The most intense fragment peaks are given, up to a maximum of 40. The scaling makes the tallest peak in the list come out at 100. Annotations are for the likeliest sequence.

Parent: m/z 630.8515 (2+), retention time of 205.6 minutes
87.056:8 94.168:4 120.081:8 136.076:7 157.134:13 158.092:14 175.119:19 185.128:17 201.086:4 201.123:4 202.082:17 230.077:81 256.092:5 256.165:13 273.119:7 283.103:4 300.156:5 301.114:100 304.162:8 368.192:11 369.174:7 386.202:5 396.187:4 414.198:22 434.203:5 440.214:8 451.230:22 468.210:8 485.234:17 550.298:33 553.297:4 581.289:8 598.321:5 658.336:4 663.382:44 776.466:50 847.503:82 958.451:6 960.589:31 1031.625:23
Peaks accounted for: a1 = 87.056, imm F = 120.081, int(AL-CO) = 157.134, y1-NH3 = 158.092, y1 = 175.119, int(AL) = 185.128, a2 = 202.082, b2 = 230.077, int(ALA) = 256.165, a3 = 273.119, b3-H2O = 283.103, int(DAL) = 300.156, b3 = 301.114, y2 = 304.162, a4 = 386.202, b4-H2O = 396.187, b4 = 414.198, y3-NH3 = 434.203, y3 = 451.230, b5 = 485.234, y4 = 550.298, b6 = 598.321, y5 = 663.382, y6 = 776.466, y7 = 847.503, y8 = 960.589, y9 = 1031.625
Candidate sequences:
1) (cam)-GDALALLVFER: 45%
2) GD(cam)ALALLVFER: 20%
The peaks do not settle the modification site.
Observed mass: 1259.688 Da

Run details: The protease used was trypsin. Spectra from Q Exactive, fragmentation method HCD.